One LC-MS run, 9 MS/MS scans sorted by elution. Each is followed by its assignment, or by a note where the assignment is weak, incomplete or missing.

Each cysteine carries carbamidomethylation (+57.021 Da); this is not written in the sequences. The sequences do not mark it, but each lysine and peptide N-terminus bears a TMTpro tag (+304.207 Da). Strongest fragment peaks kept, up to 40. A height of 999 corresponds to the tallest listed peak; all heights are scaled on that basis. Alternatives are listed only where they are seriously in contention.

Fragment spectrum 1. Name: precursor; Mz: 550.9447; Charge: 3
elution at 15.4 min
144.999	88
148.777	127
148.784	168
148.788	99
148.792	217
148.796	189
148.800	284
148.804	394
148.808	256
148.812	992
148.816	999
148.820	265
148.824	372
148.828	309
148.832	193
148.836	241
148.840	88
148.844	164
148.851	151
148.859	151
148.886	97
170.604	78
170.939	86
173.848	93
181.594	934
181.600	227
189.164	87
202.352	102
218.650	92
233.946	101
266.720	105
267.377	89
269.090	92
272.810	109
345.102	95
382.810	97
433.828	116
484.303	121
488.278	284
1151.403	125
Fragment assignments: none made
Best match: no reliable match

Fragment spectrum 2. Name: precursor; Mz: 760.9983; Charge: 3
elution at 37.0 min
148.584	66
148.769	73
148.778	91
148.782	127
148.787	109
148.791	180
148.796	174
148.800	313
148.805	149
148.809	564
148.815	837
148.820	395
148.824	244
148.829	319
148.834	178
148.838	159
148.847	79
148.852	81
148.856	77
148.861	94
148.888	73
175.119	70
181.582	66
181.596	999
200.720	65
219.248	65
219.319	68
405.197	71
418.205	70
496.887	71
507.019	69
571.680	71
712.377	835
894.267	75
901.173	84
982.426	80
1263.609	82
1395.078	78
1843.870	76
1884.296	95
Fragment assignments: none made
Best match: unknown

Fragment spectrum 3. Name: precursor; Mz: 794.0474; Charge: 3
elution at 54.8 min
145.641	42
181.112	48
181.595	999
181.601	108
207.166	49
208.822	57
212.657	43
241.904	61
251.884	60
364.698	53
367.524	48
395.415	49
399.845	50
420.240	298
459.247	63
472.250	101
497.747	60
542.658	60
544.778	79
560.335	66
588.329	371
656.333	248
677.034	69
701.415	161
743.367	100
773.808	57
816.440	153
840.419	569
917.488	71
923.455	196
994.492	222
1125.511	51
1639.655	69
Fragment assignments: y4 (472.250), y6 +PS (656.333), y7 +S (743.367), y8 +P (840.419), b1 +D (420.240), b3 +PA (588.329), b4 +L (701.415), b5 +D (816.440), b6 +T (917.488), y9-H3PO4 (923.455), y10-H3PO4 (994.492), y10-H3PO4²⁺ (497.747), a3 (560.335)
Best match: DPALDTNGSLAT(ph)PSPSPEAR [very strong]
Molecular formula: C91[13C]7H160N25[15N]2O39P
Backbone bonds with an ion: 9 of 19
Protein match: LIM domain-binding protein 3 (Ldb3, Q9JKS4)
Residues whose order the peaks leave open: P2-A3, N7-T12, P15-S16, P17-R20

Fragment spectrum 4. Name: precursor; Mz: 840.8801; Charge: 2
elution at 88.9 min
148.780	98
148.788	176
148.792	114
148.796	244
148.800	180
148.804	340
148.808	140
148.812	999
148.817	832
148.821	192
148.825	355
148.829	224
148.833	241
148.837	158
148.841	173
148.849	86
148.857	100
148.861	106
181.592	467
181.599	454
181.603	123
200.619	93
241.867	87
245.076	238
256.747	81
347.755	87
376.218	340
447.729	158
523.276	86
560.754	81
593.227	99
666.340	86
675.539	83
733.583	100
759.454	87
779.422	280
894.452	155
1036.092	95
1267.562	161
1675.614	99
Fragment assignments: none made
Best match: no confident match

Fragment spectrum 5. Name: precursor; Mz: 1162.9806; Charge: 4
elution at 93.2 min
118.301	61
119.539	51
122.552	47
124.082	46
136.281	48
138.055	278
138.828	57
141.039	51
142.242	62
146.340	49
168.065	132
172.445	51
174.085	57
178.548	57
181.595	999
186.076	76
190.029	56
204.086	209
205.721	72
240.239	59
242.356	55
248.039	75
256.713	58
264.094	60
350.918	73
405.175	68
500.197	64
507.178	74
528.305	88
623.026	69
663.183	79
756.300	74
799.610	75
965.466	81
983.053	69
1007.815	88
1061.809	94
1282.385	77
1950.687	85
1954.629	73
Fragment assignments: none made
Best match: no peptide assigned

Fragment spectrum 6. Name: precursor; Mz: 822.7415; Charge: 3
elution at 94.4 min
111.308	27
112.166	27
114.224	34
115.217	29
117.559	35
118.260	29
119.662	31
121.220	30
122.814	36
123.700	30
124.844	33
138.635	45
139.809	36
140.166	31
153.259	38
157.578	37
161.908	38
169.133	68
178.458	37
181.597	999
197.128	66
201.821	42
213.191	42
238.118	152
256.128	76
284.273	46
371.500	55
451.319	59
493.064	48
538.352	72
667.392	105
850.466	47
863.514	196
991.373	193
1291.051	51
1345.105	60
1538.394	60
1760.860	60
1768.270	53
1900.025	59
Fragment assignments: y1 +K (451.319), y2 +S (538.352), y3 +E (667.392), y5 +PV (863.514), b5 (991.373)
Best match: M(ox)NS(ph)EEPASMILPVESK [strong]
Molecular formula: C90[13C]14H175N20[15N]4O37PS2
Backbone bonds with an ion: 5 of 15
Protein match: Cardiomyopathy-associated protein 5 (Cmya5, Q70KF4)
Residues whose order the peaks leave open: M1-E5, P6-L11, P12-V13

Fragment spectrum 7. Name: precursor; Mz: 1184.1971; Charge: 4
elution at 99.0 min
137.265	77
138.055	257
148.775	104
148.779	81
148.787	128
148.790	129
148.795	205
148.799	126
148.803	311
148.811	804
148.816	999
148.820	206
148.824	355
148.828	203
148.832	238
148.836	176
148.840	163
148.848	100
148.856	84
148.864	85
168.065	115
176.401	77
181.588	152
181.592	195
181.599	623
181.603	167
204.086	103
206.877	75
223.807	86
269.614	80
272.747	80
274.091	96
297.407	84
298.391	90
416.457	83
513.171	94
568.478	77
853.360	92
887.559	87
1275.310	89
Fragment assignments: none made
Best match: none found

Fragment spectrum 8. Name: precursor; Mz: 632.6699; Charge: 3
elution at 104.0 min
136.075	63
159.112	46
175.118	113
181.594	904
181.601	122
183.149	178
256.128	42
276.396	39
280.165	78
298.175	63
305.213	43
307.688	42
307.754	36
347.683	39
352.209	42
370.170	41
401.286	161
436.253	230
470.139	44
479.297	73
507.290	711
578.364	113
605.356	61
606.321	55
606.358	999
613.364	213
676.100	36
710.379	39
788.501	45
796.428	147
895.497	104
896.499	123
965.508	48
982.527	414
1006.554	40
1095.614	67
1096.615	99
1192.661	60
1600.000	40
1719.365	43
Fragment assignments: y1 +R (175.118), y3 +LL (401.286), y5 +PD (613.364), b1 +M (436.253), b2 +A (507.290), b3 +V (606.358), y6-NH3 (710.379), y7-H3PO4 (796.428), y8-H3PO4 (895.497), y9-H3PO4 (982.527), y10-H3PO4 (1095.614), y11-H3PO4 (1192.661), a2 (479.297), a3 (578.364), internal PIS-H2O (280.165), internal PIS (298.175), whole tag (305.213)
Best match: MAVPISVS(ph)NPDLLR [very strong]
Molecular formula: C74[13C]7H140N19[15N]2O26PS
Backbone bonds with an ion: 6 of 13
Protein match: Acetyl-CoA carboxylase 2 (Acacb, E9Q4Z2)
Residues whose order the peaks leave open: P4-N9, P10-D11

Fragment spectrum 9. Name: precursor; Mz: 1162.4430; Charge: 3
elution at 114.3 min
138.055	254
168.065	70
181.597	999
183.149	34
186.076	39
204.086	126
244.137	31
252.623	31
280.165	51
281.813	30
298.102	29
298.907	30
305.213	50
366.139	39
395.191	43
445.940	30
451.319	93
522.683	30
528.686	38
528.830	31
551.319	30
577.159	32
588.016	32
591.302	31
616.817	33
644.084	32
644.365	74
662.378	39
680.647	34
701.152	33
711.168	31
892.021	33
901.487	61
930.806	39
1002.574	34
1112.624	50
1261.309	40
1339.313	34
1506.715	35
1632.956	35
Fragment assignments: b8²⁺ (551.319), y2-H3PO4 (244.137), whole tag (305.213)
Best match: GRPWAGATWSGGGSS(ph)CCWTCCACWS(ph)R [very weak]; or GRPWAGATWSGGGS(ph)SCCWTCCACWS(ph)R [very weak]; or GRPWAGATWS(ph)GGGSSCCWTCCACWS(ph)R [very weak]; or GRPWAGATWSGGGSSCCWT(ph)CCACWS(ph)R [very weak]
Positional isomers that this scan does not fully resolve.

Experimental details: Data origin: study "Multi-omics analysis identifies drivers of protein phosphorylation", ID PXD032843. Sample species: Mus musculus. The study asks which genetic factors drive protein phosphorylation across genetically diverse mice. Heart, kidney and liver from one male and one female mouse of each of 58 Collaborative Cross strains were profiled for proteins, phosphopeptides and transcripts. Phosphorylation QTL were mapped and mediation analysis identified kinases and other regulators. Each run is a TMT multiplex of many mice. Experimental condition: strain: Collaborative Cross strains (mixed in multiplex); material: heart; treatment: fasted 6 hours; extract: Fe-NTA phosphopeptide enrichment; multiplexed samples: male and female mice of 58 Collaborative Cross strains plus pooled reference. The peptides result from digestion with trypsin. Fragmentation: HCD.